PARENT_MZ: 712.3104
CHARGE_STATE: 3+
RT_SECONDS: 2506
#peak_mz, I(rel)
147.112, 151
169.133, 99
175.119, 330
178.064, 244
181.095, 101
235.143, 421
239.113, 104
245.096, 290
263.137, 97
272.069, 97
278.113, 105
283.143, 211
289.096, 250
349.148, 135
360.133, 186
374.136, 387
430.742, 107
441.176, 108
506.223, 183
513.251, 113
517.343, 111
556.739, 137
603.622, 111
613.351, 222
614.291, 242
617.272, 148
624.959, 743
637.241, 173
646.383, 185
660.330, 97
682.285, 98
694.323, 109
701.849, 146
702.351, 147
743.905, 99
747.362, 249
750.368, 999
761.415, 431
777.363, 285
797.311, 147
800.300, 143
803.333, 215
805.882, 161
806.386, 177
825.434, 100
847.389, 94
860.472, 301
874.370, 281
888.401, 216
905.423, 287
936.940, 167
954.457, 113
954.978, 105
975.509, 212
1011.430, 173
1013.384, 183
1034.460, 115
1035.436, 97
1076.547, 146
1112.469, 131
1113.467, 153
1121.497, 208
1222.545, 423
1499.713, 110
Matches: {"C(+57.02)QAYNYITSEQYTSNHR": 0.99}
Elemental formula: C90H131N27O32S | Calculated mass: 2133.9174 Da | Share of listed intensity explained: 24% | Bonds covered: 11 of 16 | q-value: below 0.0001 | Protein: Interference hedgehog (100117919, A0A7M7IQY2) | Protein positions: 195-211 | Neutral mass: 2133.909 Da
Ions assigned: 1222.545 = y(10); 175.119 = y(1); 905.423 = y(7); 777.363 = y(6); 289.096 = b(2); 888.401 = y(14)^2; 1121.497 = y(9); 360.133 = b(3); 637.241 = b(5); 800.300 = b(6); 349.148 = AYN internal; 1034.460 = y(8); 513.251 = y(4); 441.176 = YNY internal; 272.069 = b(2)-NH3

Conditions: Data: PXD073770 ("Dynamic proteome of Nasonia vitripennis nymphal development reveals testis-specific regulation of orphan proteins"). The sample is from Nasonia vitripennis. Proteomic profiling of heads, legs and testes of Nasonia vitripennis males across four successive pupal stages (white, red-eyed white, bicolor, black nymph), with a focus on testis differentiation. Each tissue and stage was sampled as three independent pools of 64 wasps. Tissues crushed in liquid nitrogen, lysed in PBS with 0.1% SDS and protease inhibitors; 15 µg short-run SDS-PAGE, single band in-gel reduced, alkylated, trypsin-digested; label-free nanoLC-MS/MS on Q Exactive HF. Peptides were generated by digestion with trypsin. For these measurements the instrument was Q Exactive HF.